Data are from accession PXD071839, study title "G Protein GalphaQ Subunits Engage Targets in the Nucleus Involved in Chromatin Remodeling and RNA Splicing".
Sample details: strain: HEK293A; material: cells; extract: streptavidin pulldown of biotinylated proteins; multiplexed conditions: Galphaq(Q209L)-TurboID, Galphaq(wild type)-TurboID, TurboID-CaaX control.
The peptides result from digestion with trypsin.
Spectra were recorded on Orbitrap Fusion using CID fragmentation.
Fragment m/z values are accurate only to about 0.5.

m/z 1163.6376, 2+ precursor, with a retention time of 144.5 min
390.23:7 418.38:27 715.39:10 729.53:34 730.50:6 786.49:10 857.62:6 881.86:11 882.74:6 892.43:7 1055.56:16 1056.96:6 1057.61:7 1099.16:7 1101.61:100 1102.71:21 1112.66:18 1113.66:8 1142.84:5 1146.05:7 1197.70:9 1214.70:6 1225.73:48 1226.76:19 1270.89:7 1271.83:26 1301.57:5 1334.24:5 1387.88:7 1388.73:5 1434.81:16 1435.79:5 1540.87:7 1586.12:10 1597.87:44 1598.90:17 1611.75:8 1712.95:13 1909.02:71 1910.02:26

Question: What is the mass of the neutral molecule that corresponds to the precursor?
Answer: The value is 2325.261 Da, the product of (m/z − 1.00728) and 2.

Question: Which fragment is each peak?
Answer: 715.39 = y7, 786.49 = y8 +A, 857.62 = y9 +A, 1101.61 = y11 +PF, 1214.70 = y12 +I, 1271.83 = y13 +G, 1434.81 = y14 +Y, 1597.87 = y15 +Y, 1712.95 = y16 +D, 1909.02 = y18 +PV, 418.38 = b1 +(+304.21)-L, 729.53 = b4 +PVD, 892.43 = b5 +Y, 1055.56 = b6 +Y, 1112.66 = b7 +G, 1225.73 = b8 +I, 1540.87 = b11 +PFA, 1611.75 = b12 +A, 390.23 = a1, 1197.70 = a8 or y12-NH3, 730.50 = b4 M+1, 1102.71 = y11 M+1, 1113.66 = b7 M+1, 1226.76 = b8 M+1, 1435.79 = y14 M+1, 1598.90 = y15 M+1, 1910.02 = y18 M+1

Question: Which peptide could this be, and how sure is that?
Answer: (+304.21)-LPVDYYGIPFAAPTALASR
How sure: 99%

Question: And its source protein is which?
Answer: Ubiquitin-associated protein 2 (UBAP2, Q5T6F2), residues 835 to 853.

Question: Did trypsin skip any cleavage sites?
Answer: No site was missed.

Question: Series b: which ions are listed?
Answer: b1, b4, b5, b6, b7, b8, b11 and b12.